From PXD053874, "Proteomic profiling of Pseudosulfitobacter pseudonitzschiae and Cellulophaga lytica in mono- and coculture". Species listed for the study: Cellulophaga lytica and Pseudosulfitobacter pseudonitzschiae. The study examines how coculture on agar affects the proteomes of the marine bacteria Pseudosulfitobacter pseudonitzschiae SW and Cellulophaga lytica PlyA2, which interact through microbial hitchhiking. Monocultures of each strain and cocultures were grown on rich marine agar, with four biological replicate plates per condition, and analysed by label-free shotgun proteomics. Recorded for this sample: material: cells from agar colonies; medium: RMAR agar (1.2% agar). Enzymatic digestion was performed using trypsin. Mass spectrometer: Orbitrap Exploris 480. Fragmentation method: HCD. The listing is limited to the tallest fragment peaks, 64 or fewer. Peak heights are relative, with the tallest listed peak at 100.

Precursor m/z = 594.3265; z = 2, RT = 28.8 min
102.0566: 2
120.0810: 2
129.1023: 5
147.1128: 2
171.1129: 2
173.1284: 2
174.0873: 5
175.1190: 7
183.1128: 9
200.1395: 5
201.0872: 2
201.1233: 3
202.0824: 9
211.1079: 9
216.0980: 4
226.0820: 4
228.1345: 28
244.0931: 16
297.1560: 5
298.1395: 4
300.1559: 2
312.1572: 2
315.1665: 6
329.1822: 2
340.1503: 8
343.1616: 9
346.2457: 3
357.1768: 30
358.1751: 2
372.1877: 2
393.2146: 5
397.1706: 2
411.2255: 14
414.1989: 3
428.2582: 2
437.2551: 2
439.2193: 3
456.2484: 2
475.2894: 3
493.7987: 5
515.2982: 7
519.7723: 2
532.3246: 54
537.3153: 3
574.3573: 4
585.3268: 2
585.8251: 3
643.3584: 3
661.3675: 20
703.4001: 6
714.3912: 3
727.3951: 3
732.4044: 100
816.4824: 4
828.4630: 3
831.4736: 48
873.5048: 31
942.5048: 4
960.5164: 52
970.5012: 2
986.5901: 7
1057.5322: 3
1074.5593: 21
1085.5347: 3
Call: INEVAEPFIR
P(correct): 0.99
PTMs: none; Elemental formula: C54H86N14O16; Mass error: +3.2 ppm; Backbone bonds with an ion: 7 of 9; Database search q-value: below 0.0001; Protein's organism: Cellulophaga lytica; Precursor neutral mass: 1186.638 Da; Order not shown by the fragments: P7-I9
Labelled peaks:
imm. E: 102.0566
imm. F: 120.0810
VA internal: 171.1129
y_1: 175.1190
a_2: 200.1395
AE internal: 201.0872
b_2-NH3: 211.1079
NE-CO internal: 216.0980
NE-H2O internal: 226.0820
b_2: 228.1345
NE internal: 244.0931
AEP internal: 298.1395
EVA internal: 300.1559
a_3: 329.1822
b_3-NH3: 340.1503
NEV internal: 343.1616
b_3: 357.1768
NEVA internal: 414.1989
b_4-NH3: 439.2193
b_4: 456.2484
y_4-NH3: 515.2982
y_4: 532.3246
y_5-H2O: 643.3584
y_5: 661.3675
y_6-H2O: 714.3912
y_6: 732.4044
y_7: 831.4736
y_8-H2O: 942.5048
y_8: 960.5164
y_9-NH3: 1057.5322
y_9: 1074.5593